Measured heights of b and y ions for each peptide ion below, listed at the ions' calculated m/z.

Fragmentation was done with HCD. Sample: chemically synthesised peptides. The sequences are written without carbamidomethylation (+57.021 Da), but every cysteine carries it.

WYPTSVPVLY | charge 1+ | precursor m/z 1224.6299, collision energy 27
182.081 4 y1
295.165 184 y2
350.150 152 b2
394.234 13 y3
447.203 30 b3
491.286 999 y4
548.250 123 b4
590.355 90 y5
635.282 76 b5
677.387 11 y6
734.351 525 b6
778.435 4 y7
831.404 20 b7
875.487 306 y8
930.472 29 b8
1038.551 18 y9
1043.556 42 b9

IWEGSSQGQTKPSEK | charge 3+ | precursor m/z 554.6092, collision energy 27
147.113 35 y1
300.171 257 b2
429.213 39 b3
460.240 72 y4
501.764 11 y9^2
545.280 73 y10^2
588.796 33 y11^2
617.307 354 y12^2
681.828 999 y13^2
774.868 319 y14^2
874.463 21 y8

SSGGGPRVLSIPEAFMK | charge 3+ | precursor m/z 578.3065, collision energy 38
147.113 726 y1
175.071 411 b2
278.153 492 y2
361.681 433 y6^2
425.222 397 y3
496.259 491 y4
599.290 111 b7
625.301 212 y5
694.392 33 y12^2
698.358 112 b8
722.354 999 y6
751.413 42 y14^2
779.924 209 y15^2
811.442 192 b9
898.474 479 b10
922.470 56 y8
1011.558 93 b11
1134.623 200 y10

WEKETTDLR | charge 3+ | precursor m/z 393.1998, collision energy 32
175.119 161 y1
202.119 4 y3^2
252.642 15 y4^2
288.203 999 y2
316.129 12 b2
337.661 3 b5^2
388.185 6 b6^2
403.230 244 y3
431.735 30 y7^2
444.224 5 b3
496.256 10 y8^2
504.278 143 y4
573.267 8 b4
605.325 175 y5
734.368 217 y6
862.463 3 y7